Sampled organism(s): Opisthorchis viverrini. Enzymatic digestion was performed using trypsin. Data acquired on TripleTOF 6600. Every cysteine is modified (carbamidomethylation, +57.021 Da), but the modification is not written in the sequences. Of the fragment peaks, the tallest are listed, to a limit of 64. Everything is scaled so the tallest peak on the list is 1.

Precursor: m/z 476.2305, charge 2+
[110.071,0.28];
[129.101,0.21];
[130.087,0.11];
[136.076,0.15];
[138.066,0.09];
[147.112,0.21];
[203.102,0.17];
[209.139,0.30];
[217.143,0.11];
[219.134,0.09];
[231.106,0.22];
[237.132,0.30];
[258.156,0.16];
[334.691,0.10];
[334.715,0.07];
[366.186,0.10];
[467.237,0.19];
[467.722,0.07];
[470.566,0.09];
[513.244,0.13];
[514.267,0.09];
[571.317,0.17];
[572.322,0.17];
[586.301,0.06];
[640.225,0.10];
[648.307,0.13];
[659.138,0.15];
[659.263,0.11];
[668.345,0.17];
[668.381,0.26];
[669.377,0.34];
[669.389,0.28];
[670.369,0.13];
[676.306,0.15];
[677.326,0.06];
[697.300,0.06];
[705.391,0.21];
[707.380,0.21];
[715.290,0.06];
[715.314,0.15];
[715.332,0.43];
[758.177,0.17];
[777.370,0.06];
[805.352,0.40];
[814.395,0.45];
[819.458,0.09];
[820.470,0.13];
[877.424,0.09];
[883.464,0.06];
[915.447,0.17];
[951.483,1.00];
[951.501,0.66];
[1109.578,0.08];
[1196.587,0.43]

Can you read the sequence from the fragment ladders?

Precursor at m/z 476.2305 and 2+, hence neutral mass 950.446 Da.

y-ion series, C-terminus onward, starting at 19.018 (water plus a proton):
y1 147.112: +128.094 = K
y 586.301: +439.189 = an unassigned stretch
y 715.332: +129.031 = E
y 814.395: +99.063 = V
From the final y ion to the whole peptide (MH+): 137.06 = H

b series, reading in from the N-terminus, initial value a proton (1.007):
b2 237.132: +236.125 = a gap (could be H + V, in either order)
b3 366.186: +129.054 = E
b4 513.244: +147.058 = F
b5 676.306: +163.062 = Y
b6 805.352: +129.046 = E
From: last b ion; to: whole peptide (MH+ - H2O); difference: 128.09 = K

For the matched peptide, HVEFYEK, the calculated mass is 950.450 Da.

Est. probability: 99%
Peaks accounted for:
  814.395 y6
  715.332 y5
  805.352 b6
  209.139 a2
  237.132 b2
  110.071 imm(H)
  129.101 y1-H2O
  147.112 y1
  467.237 parent-H2O 2+
  676.306 b5
  136.076 imm(Y)
  648.307 a5
  513.244 b4
  130.087 y1-NH3
  366.186 b3
  467.722 parent-NH3 2+
  586.301 y4
  697.300 y5-H2O